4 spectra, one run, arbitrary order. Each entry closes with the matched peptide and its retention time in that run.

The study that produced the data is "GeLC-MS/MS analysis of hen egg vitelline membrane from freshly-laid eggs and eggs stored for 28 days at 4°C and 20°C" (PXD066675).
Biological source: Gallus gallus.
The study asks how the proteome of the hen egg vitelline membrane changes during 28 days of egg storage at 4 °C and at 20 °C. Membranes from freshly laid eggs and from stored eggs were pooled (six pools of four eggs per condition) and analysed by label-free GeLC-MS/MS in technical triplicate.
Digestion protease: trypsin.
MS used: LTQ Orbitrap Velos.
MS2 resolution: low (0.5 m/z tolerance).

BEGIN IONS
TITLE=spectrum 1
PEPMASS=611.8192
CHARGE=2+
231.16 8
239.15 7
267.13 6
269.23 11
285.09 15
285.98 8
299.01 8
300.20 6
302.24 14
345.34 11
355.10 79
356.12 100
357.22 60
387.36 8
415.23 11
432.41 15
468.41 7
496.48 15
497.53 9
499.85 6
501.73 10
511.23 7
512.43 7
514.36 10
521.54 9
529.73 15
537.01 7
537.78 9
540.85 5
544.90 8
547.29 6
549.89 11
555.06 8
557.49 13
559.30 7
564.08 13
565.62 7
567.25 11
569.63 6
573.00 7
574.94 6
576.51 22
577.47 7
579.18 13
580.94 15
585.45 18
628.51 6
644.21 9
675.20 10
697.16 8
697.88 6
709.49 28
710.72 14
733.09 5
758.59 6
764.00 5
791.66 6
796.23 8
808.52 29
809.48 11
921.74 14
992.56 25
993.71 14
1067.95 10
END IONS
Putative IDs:
- TEALVNYSPTK - secure, 99%
Peak assignments: 231.16: b2, 302.24: b3, 345.34: y3, 355.10: y6^2, 387.36: a4, 415.23: b4, 432.41: y4, 496.48: b5-18, 514.36: b5, 628.51: b6, 709.49: y6, 808.52: y7, 809.48: y7 M+1, 921.74: y8, 992.56: y9, 993.71: y9 M+1
Elution time: 38.0 minutes

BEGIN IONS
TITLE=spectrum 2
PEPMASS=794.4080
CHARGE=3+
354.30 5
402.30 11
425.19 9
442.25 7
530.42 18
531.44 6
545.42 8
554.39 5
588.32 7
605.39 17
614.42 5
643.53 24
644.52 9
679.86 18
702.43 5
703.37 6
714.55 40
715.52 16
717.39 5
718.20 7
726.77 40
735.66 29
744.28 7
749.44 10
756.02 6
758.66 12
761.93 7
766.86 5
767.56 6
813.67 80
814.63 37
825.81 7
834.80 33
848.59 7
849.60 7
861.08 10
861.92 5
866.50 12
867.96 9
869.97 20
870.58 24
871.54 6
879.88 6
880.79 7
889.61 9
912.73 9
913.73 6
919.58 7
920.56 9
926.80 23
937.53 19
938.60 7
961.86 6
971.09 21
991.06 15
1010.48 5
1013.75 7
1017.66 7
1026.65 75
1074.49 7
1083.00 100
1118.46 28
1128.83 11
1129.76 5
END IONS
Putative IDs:
- QQNAYGGFASTQDTVVALQALAK - secure, 99%
Peak assignments: 354.30: b3-17, 402.30: y4, 425.19: b4-17, 442.25: b4, 530.42: y5, 531.44: y5 M+1, 554.39: b11-18^2, 588.32: b5-17, 605.39: b5, 643.53: y6, 644.52: y6 M+1, 679.86: y13^2, 702.43: b7-17, 714.55: y7, 715.52: y7 M+1, 726.77: b14-18^2, 735.66: b14^2, 758.66: y15^2, 813.67: y8, 814.63: y8 M+1, 834.80: b16^2, 866.50: b8, 869.97: b17^2, 912.73: y9, 913.73: y9 M+1, 919.58: b9-18, 920.56: b9-17, 926.80: b18^2, 937.53: b9, 938.60: b9 M+1, 1013.75: y10, 1083.00: b21^2, 1118.46: b22^2 or y22-18^2, 1128.83: y11, 1129.76: y11 M+1
Elution time: 107.4 minutes

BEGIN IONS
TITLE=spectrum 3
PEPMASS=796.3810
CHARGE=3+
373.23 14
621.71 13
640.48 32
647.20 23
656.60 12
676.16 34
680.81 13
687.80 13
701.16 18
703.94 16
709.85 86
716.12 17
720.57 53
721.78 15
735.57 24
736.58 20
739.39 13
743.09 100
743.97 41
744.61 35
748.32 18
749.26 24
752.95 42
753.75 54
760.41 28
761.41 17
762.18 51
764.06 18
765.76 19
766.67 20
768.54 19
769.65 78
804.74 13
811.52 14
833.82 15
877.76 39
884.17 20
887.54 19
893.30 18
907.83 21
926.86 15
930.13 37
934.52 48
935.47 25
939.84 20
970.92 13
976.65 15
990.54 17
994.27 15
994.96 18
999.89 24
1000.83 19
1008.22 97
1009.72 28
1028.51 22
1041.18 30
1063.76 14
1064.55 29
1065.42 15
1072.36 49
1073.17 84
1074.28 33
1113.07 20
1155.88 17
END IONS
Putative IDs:
- SGVEM[+15.9949]NSNIFHESGIEAHVSVK - secure, 99%
Peak assignments: 373.23: b4, 640.48: y6, 720.57: y13^2, 753.75: b14^2, 769.65: y7, 833.82: y15^2, 877.76: y16^2, 934.52: y17^2, 1008.22: y18^2, 1072.36: y19^2
Elution time: 53.4 minutes

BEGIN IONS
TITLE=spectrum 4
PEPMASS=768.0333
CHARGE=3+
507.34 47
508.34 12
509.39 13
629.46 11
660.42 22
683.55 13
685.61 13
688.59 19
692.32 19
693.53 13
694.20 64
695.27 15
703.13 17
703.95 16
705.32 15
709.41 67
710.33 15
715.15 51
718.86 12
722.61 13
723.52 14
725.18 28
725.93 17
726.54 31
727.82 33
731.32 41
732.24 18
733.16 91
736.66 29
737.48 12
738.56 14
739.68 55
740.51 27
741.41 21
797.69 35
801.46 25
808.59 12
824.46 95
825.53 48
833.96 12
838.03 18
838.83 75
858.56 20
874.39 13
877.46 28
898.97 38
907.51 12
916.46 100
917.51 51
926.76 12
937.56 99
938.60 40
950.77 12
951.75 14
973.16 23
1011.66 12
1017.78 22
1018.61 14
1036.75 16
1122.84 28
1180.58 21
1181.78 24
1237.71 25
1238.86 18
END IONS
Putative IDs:
- SGC[+57.0215]RNIIDTYGKIDSDFQGR - secure, 99%
Peak assignments: 507.34: y4, 508.34: y4 M+1, 509.39: b9^2, 660.42: a6, 683.55: b12^2, 694.20: y12^2, 709.41: y6, 710.33: y6 M+1, 797.69: b14^2, 801.46: b7, 824.46: y7, 825.53: y7 M+1, 916.46: b8, 917.51: b8 M+1, 937.56: y8, 938.60: y8 M+1, 1180.58: b10, 1237.71: b11, 1238.86: b11 M+1
Elution time: 61.8 minutes